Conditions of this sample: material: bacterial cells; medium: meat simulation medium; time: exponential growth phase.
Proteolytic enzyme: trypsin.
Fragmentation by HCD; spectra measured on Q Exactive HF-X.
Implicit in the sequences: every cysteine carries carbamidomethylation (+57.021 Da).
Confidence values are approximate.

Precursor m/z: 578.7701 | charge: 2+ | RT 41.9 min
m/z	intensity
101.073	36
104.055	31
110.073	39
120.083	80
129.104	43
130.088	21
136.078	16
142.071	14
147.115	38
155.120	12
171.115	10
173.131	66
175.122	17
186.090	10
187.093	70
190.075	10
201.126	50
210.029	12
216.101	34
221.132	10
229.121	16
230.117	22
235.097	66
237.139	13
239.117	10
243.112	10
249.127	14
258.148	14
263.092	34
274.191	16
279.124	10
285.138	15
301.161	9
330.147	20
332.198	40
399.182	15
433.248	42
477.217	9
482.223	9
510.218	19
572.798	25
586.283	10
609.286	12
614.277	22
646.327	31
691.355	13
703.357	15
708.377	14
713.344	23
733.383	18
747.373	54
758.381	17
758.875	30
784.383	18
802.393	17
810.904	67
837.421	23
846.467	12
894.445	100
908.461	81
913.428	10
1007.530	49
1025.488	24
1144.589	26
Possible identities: {"MMFTNEEVR": "99%"}
Formula: C48H77N13O16S2
Monoisotopic mass: 1155.5053 Da
Bonds covered: 6 of 8
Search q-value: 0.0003
Organism: Brochothrix thermosphacta
Fragment annotation: {"y1": 175.122, "y2": 274.191, "y5": 646.327, "y6": 747.373, "y7": 894.445, "y8": 1025.488, "b2": 263.092, "a2": 235.097, "M immonium": 104.055, "F immonium": 120.083}